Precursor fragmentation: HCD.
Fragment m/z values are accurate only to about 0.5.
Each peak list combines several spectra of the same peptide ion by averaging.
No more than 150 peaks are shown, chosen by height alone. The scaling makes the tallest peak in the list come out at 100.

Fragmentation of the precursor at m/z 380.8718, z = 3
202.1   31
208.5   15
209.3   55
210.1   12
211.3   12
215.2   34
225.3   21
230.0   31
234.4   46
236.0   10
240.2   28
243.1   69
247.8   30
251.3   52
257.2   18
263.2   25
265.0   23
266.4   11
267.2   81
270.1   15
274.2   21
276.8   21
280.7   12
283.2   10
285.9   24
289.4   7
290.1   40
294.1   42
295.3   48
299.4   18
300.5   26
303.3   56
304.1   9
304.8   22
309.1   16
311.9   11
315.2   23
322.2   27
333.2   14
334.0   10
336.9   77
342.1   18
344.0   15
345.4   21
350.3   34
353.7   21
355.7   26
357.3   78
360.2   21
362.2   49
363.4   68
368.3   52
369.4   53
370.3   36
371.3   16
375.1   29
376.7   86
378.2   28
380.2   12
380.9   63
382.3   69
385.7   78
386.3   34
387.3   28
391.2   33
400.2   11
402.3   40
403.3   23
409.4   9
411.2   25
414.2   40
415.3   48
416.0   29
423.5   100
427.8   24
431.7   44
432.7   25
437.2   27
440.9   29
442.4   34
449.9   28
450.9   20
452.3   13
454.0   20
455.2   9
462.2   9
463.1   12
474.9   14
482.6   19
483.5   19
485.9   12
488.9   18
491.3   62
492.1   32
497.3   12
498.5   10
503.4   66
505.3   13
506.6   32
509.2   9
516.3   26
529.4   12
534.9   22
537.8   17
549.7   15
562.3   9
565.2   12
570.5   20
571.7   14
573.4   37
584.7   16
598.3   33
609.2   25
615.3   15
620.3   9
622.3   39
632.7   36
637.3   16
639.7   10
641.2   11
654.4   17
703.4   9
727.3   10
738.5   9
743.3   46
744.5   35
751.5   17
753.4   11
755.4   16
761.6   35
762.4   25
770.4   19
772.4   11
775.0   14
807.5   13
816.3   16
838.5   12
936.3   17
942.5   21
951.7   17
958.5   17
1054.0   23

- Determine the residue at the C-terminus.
  The residue is lysine (K).

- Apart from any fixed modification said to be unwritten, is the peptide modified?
  No reportable modification.

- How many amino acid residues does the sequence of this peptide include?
  9 residues long.

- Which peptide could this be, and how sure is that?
  ELHEETVRK [99%]

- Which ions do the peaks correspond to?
  a2+	215.2
b2+	243.1
y2+	303.3
y3+	402.3
y7++	449.9
y4+	503.4
y8++	506.6
b4+	509.2
y6+	761.6
b7+	838.5

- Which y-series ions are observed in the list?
  y2, y3, y4, y6, y7 and y8.

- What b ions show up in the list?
  b2, b4 and b7.